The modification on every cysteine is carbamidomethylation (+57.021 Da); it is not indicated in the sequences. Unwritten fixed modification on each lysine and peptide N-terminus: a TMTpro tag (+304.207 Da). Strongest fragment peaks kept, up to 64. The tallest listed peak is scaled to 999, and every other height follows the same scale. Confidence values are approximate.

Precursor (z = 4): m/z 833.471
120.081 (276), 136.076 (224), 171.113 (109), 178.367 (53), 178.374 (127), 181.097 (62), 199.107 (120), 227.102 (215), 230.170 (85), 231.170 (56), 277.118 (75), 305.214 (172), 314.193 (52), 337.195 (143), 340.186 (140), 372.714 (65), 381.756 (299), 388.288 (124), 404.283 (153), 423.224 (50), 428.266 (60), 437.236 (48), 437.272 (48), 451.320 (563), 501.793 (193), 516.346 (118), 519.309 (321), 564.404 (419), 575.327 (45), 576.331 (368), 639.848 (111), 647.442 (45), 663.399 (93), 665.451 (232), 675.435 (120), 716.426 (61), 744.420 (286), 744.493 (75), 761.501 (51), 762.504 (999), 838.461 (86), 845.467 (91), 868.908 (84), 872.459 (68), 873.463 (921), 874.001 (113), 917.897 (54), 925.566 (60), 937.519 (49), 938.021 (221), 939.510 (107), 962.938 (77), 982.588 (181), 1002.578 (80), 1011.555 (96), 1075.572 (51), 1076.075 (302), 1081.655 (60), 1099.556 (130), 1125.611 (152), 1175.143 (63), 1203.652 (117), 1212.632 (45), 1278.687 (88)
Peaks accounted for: y1 +K at 451.320; y2 +L at 564.404; y3 +T at 665.451; y4 +P at 762.504; y4++ at 381.756; y5 +Y at 925.566; y6 +G at 982.588; y7 +V at 1081.655; b1 +V at 404.283; b2 +D at 519.309; b3 +G at 576.331; b5 +PA at 744.420; b6 +E at 873.463; b8 +PE at 1099.556; b9 +L at 1212.632; b12++ +TKE at 938.021; b13++ +F at 1011.555; b14++ +E at 1076.075; b15++ +V at 1125.611; b16++ +V at 1175.143; b17++ +G at 1203.652; y3-H2O at 647.442; y4-H2O at 744.493; a5 at 716.426; a6 at 845.467; int. PT-CO at 171.113; int. PT-H2O at 181.097; int. PT at 199.107; int. EP at 227.102; int. EF at 277.118; int. PEL at 340.186; int. TKE at 663.399; int. KEFE at 838.461; int. PELTKE at 1002.578; imm. F at 120.081; imm. Y at 136.076; intact tag at 305.214
Suggested sequence: VDGPAEPELTKEFEVVGYPTLK (prob. 0.99)
Mods: only the fixed ones
Theoretical neutral mass: 3329.8580 Da
Share of listed intensity explained: 78%
Protein: Protein disulfide-isomerase A2 (Pdia2, D3Z6P0)
Protein's organism: Mus musculus
Neutral mass: 3329.855 Da

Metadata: The sample analysed here came from Mus musculus. Experimental condition: material: pancreas tissue; extract: phosphopeptide enrichment (Fe-NTA). The proteins had been digested by trypsin. Instrument: Orbitrap Fusion Lumos (fragmentation by HCD).